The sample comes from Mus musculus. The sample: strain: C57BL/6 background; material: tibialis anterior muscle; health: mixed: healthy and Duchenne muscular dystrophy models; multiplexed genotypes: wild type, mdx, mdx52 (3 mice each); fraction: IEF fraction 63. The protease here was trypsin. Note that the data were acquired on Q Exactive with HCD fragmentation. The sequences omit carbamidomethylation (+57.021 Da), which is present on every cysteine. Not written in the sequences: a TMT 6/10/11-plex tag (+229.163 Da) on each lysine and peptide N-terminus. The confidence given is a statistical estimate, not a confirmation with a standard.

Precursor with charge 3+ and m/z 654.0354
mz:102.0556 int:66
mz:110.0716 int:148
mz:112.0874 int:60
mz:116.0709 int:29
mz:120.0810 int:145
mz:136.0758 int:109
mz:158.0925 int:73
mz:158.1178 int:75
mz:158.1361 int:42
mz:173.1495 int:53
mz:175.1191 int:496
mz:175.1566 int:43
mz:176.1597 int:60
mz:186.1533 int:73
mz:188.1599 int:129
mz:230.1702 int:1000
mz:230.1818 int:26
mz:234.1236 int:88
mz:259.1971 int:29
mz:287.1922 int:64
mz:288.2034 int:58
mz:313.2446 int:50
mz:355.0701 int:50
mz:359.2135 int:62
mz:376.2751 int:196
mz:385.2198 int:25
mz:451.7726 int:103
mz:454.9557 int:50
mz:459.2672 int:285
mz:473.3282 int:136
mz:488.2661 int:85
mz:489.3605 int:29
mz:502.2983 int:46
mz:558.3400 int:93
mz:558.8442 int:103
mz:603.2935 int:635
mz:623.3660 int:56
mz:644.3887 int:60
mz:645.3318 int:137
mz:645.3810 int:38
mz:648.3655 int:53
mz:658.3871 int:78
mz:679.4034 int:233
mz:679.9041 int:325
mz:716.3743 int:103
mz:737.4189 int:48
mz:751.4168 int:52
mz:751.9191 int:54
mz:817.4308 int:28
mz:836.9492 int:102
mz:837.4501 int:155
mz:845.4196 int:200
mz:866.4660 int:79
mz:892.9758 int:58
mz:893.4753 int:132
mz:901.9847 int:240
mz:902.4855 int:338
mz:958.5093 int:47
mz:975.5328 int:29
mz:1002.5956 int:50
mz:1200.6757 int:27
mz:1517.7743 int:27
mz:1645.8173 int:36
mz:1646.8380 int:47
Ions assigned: 102.0556 imm E, 112.0874 imm R-NH3, 158.0925 y1-NH3, 175.1191 y1, 230.1702 intact tag, 259.1971 a1, 287.1922 b1, 288.2034 y2, 385.2198 y3-NH3, 459.2672 y4, 488.2661 b3, 558.3400 y8²⁺, 558.8442 y8²⁺+i, 603.2935 b4, 645.3318 y6, 658.3871 b8²⁺, 679.4034 y10²⁺, 679.9041 y10²⁺+i, 716.3743 b5, 751.4168 b10²⁺, 751.9191 b10²⁺+i, 817.4308 a6, 836.9492 b12²⁺, 837.4501 y13²⁺, 845.4196 b6, 958.5093 b7, 1002.5956 y7
Possible identities:
- GSNDLEIKGEGNIR, 99%
Molecular formula: C77[13C]8H144N22[15N]2O28; Calculated monoisotopic mass: 1959.0791 Da; Matched intensity: 61%; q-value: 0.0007; Protein match: Collagen alpha-2(V) chain (Col5a2, Q3U962); Species: Mus musculus